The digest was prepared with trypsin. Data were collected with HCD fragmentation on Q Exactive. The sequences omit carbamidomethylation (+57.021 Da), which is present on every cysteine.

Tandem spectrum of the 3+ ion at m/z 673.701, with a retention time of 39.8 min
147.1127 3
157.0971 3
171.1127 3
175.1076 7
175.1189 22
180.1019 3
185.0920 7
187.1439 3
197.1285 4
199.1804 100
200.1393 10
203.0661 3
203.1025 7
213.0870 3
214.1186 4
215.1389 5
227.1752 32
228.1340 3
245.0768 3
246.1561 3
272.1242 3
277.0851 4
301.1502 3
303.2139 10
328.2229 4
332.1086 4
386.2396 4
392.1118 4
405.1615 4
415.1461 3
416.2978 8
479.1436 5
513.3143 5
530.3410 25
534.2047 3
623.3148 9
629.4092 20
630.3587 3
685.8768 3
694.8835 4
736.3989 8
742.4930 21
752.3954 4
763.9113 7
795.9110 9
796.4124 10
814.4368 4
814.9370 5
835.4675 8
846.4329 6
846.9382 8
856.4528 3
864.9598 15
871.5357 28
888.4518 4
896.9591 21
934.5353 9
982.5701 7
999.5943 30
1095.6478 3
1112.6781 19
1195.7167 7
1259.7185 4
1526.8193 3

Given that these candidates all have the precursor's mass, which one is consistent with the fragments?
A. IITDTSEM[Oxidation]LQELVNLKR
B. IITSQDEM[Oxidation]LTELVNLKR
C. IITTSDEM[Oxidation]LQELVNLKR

Answer: C, IITTSDEM[Oxidation]LQELVNLKR.

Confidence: 95%
Marked peaks: 175.1189 (y1), 303.2139 (y2), 416.2978 (y3), 530.3410 (y4), 629.4092 (y5), 742.4930 (y6), 871.5357 (y7), 999.5943 (y8), 1112.6781 (y9), 1259.7185 (y10), 630.3587 (y10++), 694.8835 (y11++), 752.3954 (y12++), 795.9110 (y13++), 846.4329 (y14++), 896.9591 (y15++), 227.1752 (b2), 328.2229 (b3), 200.1393 (y3-NH3++), 513.3143 (y4-NH3), 982.5701 (y8-NH3), 1095.6478 (y9-NH3), 1195.7167 (y10-CH4SO), 685.8768 (y11-H2O++), 1526.8193 (y13-CH4SO), 763.9113 (y13-CH4SO++), 814.4368 (y14-CH4SO++), 864.9598 (y15-CH4SO++), 888.4518 (y15-NH3++), 199.1804 (a2), 175.1076 (int. TT-CO), 185.0920 (int. TT-H2O), 187.1439 (int. IT-CO), 197.1285 (int. IT-H2O), 203.0661 (int. SD), 203.1025 (int. TT), 214.1186 (int. VN), 215.1389 (int. IT), 228.1340 (int. NL), 245.0768 (int. DE), 277.0851 (int. EM[Oxidation]), 332.1086 (int. SDE), 392.1118 (int. DEM[Oxidation]), 405.1615 (int. TTSD), 479.1436 (int. SDEM[Oxidation]), 796.4124 (y13++ isotope), 814.9370 (y14-CH4SO++ isotope), 846.9382 (y14++ isotope)